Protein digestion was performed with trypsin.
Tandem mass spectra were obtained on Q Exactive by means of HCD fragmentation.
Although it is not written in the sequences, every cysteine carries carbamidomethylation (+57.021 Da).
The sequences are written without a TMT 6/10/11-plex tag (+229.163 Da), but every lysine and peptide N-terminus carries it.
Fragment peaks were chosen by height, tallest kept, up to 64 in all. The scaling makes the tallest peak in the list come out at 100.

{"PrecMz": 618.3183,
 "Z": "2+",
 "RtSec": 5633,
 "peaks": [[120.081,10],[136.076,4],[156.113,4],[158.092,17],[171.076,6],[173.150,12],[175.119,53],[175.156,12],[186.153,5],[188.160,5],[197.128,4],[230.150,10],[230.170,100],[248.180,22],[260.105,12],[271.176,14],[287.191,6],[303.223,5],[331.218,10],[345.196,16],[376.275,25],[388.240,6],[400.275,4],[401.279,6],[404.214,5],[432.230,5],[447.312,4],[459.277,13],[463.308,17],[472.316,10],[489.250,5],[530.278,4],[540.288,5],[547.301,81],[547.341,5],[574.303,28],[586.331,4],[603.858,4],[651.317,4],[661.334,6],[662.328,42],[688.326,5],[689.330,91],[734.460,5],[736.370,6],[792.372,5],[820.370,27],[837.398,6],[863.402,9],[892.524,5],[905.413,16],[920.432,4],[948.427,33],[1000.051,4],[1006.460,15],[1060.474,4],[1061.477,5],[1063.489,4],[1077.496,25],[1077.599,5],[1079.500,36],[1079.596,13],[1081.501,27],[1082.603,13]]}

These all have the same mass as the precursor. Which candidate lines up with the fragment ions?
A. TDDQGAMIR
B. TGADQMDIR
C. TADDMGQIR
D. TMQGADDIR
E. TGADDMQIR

Answer: E
How many b and y ions does each candidate match? 6 for A, 8 for B, 5 for C, 4 for D and 11 for E.

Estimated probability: 99%
What each peak is: 158.092 y1-NH3 | 175.119 y1 | 230.170 whole tag | 260.105 MQ internal | 271.176 y2-NH3 | 303.223 a1 | 331.218 b1 | 388.240 b2 | 459.277 b3 | 530.278 y4-NH3 | 547.301 y4 | 574.303 b4 | 661.334 a5 | 662.328 y5 | 689.330 b5 | 792.372 a6 | 820.370 b6 | 905.413 y8 | 920.432 a7 | 948.427 b7